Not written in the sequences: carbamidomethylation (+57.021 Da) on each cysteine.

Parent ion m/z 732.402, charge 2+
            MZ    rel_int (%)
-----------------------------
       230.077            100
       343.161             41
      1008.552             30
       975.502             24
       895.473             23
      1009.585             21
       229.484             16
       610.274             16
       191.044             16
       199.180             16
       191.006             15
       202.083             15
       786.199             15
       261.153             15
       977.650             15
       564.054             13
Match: DNLLIMNILYNK (confidence 90%)
Modifications: none; Formula: C66H110N16O19S; Theoretical neutral mass: 1462.7854 Da; Cleavages seen: 5 of 11
Fragment matches: {"261.153": "y2", "895.473": "y7", "1008.552": "y8", "230.077": "b2", "343.161": "b3", "202.083": "a2"}

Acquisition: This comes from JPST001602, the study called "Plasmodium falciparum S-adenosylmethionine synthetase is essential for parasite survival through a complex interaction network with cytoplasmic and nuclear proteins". Conditions of this sample: organism: Plasmodium falciparum; strain: NF54; extract: streptavidin pull-down of biotinylated proteins; method: nanoLC-MS/MS Orbitrap Exploris 480 DDA positive mode. The proteins were cleaved with trypsin. The fragmentation method was HCD.